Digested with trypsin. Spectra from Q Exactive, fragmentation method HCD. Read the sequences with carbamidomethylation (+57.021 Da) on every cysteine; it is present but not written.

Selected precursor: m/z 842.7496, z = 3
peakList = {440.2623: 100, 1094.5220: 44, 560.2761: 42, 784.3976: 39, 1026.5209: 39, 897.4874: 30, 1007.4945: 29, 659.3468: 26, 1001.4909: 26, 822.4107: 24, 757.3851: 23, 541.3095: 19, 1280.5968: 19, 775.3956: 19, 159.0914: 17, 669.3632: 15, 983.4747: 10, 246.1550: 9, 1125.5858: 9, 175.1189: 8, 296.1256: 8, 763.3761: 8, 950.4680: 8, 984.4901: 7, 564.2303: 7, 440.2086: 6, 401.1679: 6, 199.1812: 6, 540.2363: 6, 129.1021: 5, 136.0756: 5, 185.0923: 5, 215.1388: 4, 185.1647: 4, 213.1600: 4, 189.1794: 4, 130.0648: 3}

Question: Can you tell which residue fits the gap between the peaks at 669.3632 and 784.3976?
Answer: The separation is 115.0344, consistent with aspartate (D) at residue mass 115.0269.

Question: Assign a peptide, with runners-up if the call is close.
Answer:
#1 ELEKFQPEPSESVELDQTPPAR (confidence 0.99)

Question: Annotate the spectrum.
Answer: y1 = 175.12; PS internal = 185.09; a2 = 215.14; y2 = 246.16; PSES internal = 401.17; y4 = 440.26; y5 = 541.31; y6 = 669.36; b6-H2O = 757.39; y14++ = 763.38; b6 = 775.40; y7 = 784.40; y8 = 897.49; b8-H2O = 983.47; b8 = 1001.49; y9 = 1026.52; y10 = 1125.59

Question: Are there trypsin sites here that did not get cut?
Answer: missed=1; after K4.

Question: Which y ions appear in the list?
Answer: y1, y2, y4, y5, y6, y7, y8, y9, y10 and y14.

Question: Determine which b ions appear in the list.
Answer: b6 and b8.